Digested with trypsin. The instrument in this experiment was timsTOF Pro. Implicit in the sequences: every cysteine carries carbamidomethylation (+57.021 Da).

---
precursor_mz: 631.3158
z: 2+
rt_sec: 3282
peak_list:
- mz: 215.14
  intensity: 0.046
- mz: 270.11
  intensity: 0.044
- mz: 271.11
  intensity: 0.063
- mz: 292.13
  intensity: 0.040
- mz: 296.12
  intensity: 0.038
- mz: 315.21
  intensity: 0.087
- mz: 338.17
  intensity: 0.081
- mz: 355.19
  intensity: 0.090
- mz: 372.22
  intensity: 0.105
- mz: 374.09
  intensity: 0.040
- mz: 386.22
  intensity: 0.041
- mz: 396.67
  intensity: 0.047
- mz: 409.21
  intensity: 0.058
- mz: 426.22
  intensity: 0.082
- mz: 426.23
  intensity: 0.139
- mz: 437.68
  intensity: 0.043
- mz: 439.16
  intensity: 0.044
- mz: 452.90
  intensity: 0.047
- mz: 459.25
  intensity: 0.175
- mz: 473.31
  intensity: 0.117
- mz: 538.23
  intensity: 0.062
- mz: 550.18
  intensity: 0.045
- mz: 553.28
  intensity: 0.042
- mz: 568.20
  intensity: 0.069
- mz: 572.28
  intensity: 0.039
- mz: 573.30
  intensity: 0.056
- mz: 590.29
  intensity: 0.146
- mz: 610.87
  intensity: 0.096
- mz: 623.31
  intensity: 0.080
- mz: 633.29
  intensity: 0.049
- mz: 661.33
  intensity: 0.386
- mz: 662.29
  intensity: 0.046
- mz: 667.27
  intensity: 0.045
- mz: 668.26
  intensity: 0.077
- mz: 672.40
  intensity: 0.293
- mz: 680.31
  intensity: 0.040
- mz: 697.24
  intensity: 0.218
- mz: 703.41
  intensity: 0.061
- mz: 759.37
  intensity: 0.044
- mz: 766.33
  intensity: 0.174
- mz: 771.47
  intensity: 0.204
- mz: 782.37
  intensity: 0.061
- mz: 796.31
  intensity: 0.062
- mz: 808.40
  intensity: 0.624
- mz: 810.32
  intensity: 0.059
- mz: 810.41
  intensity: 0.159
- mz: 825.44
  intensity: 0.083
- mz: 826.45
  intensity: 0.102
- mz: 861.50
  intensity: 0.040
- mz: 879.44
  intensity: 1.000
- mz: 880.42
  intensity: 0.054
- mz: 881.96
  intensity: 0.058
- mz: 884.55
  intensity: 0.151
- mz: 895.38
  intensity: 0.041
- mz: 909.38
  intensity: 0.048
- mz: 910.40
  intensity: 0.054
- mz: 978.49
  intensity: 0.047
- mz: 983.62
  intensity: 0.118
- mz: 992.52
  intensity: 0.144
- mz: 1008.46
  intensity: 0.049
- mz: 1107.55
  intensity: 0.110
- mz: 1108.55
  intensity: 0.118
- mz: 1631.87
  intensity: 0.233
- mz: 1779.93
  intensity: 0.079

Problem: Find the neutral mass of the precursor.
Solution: 1260.617 Da, i.e. (m/z − 1.00728) × 2.

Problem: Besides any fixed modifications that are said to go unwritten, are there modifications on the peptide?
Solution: No, nothing to report.

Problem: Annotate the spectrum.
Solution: {"372.22": "y4", "459.25": "y5", "590.29": "y6", "661.33": "y7", "808.40": "y8", "879.44": "y9", "992.52": "y10", "1107.55": "y11", "270.11": "b3", "572.28": "y6-H2O", "1108.55": "y11 isotope"}

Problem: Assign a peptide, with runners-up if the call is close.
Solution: GPDLAFAMSGPAK
Assignment confidence: 0.99
Probable second peptide in the scan: LEEDGEHVVLVAQGGVIK, charge 3, m/z 631.34; its peaks: y5 473.31, y7 672.40, y8 771.47, y9 884.55, y10 983.62, b9 1008.46